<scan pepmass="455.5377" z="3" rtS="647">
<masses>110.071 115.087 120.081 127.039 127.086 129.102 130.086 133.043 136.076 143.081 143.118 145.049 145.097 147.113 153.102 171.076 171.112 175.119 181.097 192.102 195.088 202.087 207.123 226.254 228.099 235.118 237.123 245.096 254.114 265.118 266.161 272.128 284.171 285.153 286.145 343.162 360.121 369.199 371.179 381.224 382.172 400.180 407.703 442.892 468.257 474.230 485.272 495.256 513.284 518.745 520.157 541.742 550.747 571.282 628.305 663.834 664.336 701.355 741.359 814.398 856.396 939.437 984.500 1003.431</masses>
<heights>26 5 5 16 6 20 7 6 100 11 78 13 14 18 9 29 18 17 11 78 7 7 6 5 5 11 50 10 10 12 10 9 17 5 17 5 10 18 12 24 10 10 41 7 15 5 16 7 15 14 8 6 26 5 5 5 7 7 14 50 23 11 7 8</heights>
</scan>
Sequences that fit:
- YTPM(ox)DC(cam)ISPHK	secure, 99%
Elemental formula: C58H89N15O19S2
Explained intensity: 38%
Bond coverage: 7 of 10
Fragment annotation: y1+ at 147.113, y2+ at 284.171, y3+ at 381.224, y4+ at 468.257, y7+ at 856.396, y8+ at 1003.431, y9++ at 550.747, b2+ at 265.118, y1-H2O+ at 129.102, y1-NH3+ at 130.086, y2-H2O+ at 266.161, y8-CH4SO+ at 939.437, y9-CH4SO++ at 518.745, y9-H2O++ at 541.742, a2+ at 237.123, internal PM(ox)D at 360.121, immonium H at 110.071, immonium C(cam) at 133.043, immonium Y at 136.076

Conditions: Cleavage enzyme: trypsin. Measured on Orbitrap Exploris 480.